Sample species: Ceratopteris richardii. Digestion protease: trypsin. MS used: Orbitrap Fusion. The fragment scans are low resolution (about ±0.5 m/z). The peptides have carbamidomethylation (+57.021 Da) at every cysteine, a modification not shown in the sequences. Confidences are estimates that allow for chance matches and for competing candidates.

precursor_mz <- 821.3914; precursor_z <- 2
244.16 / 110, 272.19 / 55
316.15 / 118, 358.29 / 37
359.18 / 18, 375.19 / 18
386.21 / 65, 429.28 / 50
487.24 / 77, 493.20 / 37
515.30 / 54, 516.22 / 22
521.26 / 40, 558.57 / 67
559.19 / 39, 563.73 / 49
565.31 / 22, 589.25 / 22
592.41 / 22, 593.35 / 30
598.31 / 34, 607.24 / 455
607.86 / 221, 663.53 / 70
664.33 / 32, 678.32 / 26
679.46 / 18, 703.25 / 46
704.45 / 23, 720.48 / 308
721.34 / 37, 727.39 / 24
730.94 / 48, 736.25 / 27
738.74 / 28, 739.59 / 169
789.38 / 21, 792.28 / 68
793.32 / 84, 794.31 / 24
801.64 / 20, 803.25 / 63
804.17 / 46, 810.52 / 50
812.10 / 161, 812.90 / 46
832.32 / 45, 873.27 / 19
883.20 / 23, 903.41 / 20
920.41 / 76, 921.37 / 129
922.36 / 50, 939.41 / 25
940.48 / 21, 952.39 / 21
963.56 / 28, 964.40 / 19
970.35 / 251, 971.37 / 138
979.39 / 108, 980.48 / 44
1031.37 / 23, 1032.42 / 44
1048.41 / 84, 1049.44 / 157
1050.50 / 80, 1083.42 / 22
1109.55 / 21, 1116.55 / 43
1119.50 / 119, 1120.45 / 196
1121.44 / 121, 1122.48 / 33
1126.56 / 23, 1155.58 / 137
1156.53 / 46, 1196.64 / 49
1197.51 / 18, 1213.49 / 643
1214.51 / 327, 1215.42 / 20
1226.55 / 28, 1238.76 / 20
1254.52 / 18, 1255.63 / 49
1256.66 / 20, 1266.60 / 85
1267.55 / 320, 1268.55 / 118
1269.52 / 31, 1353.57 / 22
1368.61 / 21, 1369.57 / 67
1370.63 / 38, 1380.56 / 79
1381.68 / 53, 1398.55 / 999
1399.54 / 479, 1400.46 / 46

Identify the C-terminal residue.
Lysine (K).

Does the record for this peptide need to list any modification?
No reportable modification.

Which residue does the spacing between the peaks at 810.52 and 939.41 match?
The gap equals 128.89 and corresponds to glutamate (E), which has a residue mass of 129.04.

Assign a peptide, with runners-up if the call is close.
SDLLPHFETDAGDPK
Est. probability: 0.99

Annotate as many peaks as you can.
1398.55 b13, 1213.49 y11, 1399.54 b13 iso1, 607.24 y11^2, 1214.51 y11 iso1, 720.48 y13^2, 1155.58 b10, 921.37 b8-H2O, 316.15 b3, 244.16 y2, 979.39 y9, 793.32 b7-NH3, 1380.56 b13-H2O, 487.24 y5, 792.28 b7-H2O, 1381.68 b13-H2O iso1, 429.28 b4, 810.52 b7, 922.36 b8-H2O iso1, 703.25 y7, 1156.53 b10 iso1, 832.32 y8, 980.48 y9 iso1, 1116.55 y10, 1226.55 b11, 939.41 b8, 794.31 b7-NH3 iso1, 359.18 y3

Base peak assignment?
m/z 1398.55: b13, the first 13 residues (SDLLPHFETDAGD), charge 1+.

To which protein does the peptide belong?
NAD-dependent epimerase/dehydratase domain-containing protein (KP509_11G048000, A0A8T2TU57), residues 190 to 204.